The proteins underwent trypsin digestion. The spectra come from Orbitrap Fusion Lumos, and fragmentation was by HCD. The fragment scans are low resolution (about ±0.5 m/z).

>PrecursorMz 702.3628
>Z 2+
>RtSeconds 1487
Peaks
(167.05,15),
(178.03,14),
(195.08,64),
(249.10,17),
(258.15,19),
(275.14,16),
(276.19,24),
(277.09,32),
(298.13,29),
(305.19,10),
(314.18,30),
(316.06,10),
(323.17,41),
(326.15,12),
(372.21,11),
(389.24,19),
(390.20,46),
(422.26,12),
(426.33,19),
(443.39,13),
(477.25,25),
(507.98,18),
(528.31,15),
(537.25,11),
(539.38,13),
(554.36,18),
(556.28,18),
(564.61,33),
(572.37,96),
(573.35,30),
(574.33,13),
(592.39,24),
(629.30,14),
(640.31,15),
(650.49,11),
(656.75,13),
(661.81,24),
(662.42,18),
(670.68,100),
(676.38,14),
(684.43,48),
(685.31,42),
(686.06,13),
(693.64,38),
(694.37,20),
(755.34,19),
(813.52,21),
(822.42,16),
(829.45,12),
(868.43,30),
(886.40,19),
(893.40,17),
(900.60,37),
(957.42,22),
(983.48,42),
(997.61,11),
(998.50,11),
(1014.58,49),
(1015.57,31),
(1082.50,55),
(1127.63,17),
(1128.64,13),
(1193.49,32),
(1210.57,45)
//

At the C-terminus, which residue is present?
Lysine (K).

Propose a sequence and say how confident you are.
M[+15.9949]ELNSIKPAEGAK
P(correct): 99%

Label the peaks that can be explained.
a2 = 249.10, y3-NH3 = 258.15, y3 = 275.14, b2 = 277.09, b3-H2O = 372.21, b3 = 390.20, y10²⁺ = 507.98, y6-H2O = 554.36, y11²⁺ = 564.61, y6 = 572.37, y6 M+1 = 573.35, b12²⁺ or y12²⁺ = 629.30, a6 = 676.38, precursor-H2O²⁺ = 693.64, y8 = 813.52, y9 = 900.60, b9-NH3 = 983.48, y10-NH3 = 997.61, y10 = 1014.58, y10 M+1 = 1015.57, y11 = 1127.63, y11 M+1 = 1128.64